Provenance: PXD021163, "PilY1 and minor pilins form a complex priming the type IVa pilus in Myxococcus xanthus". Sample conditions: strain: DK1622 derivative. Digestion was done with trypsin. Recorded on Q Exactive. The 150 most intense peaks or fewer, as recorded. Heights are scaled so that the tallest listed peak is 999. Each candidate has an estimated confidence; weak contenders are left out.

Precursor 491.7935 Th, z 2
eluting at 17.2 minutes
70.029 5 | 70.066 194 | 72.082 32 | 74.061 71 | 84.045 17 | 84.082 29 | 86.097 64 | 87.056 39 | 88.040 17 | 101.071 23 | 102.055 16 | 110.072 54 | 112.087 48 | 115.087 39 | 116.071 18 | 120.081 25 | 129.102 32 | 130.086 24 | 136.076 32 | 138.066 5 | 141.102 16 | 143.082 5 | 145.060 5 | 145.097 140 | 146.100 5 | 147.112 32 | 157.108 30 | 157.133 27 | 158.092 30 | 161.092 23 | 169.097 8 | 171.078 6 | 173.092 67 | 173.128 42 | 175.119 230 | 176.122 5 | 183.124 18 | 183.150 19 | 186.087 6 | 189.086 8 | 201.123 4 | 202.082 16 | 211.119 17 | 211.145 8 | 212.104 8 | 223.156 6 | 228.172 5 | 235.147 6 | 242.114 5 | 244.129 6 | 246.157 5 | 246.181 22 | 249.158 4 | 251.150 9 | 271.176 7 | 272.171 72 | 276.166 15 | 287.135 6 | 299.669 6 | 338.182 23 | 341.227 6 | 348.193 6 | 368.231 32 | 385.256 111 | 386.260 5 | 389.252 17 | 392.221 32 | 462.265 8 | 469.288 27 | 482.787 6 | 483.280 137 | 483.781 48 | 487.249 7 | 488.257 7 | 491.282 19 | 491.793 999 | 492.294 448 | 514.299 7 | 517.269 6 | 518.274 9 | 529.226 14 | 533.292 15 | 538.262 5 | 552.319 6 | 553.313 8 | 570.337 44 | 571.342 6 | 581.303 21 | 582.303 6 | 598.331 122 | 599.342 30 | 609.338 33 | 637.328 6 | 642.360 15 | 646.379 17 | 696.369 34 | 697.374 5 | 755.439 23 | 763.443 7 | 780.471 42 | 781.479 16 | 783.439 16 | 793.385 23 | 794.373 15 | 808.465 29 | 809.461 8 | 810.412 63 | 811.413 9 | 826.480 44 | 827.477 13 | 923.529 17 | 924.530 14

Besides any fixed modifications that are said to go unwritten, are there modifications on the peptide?
Nope.

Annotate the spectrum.
m/z 175.119: y(1) +R
m/z 385.256: y(3) +PL
m/z 514.299: y(4) +E
m/z 642.360: y(5) +Q
m/z 755.439: y(6) +L
m/z 826.480: y(7) +A
m/z 341.227: b(3) +RAL
m/z 469.288: b(4) +Q
m/z 235.147: b(4)++
m/z 598.331: b(5) +E
m/z 299.669: b(5)++
m/z 348.193: b(6)++ +P
m/z 808.465: b(7) +L
m/z 157.108: y(1)-H2O
m/z 158.092: y(1)-NH3
m/z 271.176: y(2)-NH3
m/z 368.231: y(3)-NH3
m/z 211.119: b(2)-NH3
m/z 581.303: b(5)-NH3
m/z 570.337: a(5)
m/z 780.471: a(7)
m/z 482.787: p-H2O++
m/z 483.280: p-NH3++
m/z 491.793: p++
m/z 183.150: int(PL-CO)
m/z 211.145: int(PL)
m/z 70.066: Imm-P
m/z 84.045: Imm-E-H2O
m/z 86.097: Imm-L/I
m/z 101.071: Imm-Q
m/z 102.055: Imm-E
m/z 112.087: Imm-R-NH3
m/z 176.122: y(1) isotope
m/z 386.260: y(3) isotope
m/z 483.781: p-NH3++ isotope
m/z 492.294: p++ isotope
m/z 571.342: a(5) isotope
m/z 582.303: b(5)-NH3 isotope
m/z 781.479: a(7) isotope
m/z 827.477: y(7) isotope

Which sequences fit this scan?
RALQEPLR
Estimated probability: 99%
Likely interfering peptide: TANSGYLTR/2 at m/z 491.75, with b(2) 173.092, y(2) 276.166, b(3) 287.135, y(3) 389.252, y(5) 609.338, y(6) 696.369, y(7) 810.412